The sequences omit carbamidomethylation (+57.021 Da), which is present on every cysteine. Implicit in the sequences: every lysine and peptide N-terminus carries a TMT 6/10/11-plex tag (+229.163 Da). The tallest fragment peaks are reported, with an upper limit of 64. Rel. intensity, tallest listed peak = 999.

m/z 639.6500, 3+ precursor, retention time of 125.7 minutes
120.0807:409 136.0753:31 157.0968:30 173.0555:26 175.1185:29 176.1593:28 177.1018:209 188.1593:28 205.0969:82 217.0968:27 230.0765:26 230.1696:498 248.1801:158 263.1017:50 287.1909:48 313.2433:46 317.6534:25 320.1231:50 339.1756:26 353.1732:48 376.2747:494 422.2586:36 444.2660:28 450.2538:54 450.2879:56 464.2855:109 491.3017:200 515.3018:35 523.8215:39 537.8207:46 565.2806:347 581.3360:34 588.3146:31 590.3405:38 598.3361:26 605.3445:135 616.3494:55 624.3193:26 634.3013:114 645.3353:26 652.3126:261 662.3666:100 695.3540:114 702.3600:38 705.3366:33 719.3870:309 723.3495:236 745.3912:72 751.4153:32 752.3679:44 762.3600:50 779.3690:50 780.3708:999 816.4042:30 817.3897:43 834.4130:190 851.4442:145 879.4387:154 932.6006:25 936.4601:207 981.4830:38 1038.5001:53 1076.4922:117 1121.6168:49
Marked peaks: y1 at 376.2747, y2 at 491.3017, y3 at 605.3445, y4 at 662.3666, y5 at 719.3870, y6 at 834.4130, y7 at 981.4830, y8 at 1038.5001, b1 at 287.1909, b2 at 450.2538, b3 at 565.2806, b4 at 652.3126, b5 at 723.3495, b6 at 780.3708, b7 at 879.4387, b8 at 936.4601, y3-NH3 at 588.3146, y4-NH3 at 645.3353, y5-NH3 at 702.3600, y6-H2O at 816.4042, y6-NH3 at 817.3897, y11-H2O^2 at 624.3193, b4-H2O at 634.3013, b5-H2O at 705.3366, b6-H2O at 762.3600, a2 at 422.2586, a5 at 695.3540, a7 at 851.4442, int. GV at 157.0968, int. DG at 173.0555, int. GF-CO at 177.1018, int. GF at 205.0969, int. ND at 230.0765, int. FD at 263.1017, int. GFD at 320.1231, imm F at 120.0807, imm Y at 136.0753, intact tag at 230.1696
Peptide: GYDSAGVGFDGGNDK
Probability correct: 0.99
Other candidates: none
Modifications: only the fixed ones | Mass error: -1.9 ppm | Share of listed intensity explained: 82% | Backbone bonds with an ion: 14 of 14 | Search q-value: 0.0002 | From protein: Glutamine--fructose-6-phosphate aminotransferase [isomerizing] 1 (GFPT1, Q06210) | Neutral mass: 1915.928 Da | Order taken from the database: none

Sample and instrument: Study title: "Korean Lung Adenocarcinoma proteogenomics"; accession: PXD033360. Sample: Homo sapiens. Experimental condition: material: lung tissue; clinical group: never-smoker lung adenocarcinoma without EGFR or ALK alteration; extract: tryptic peptides, high-pH reversed-phase fraction, global proteome; fraction: 1. Protease for the digest: trypsin. Setup: Q Exactive, HCD.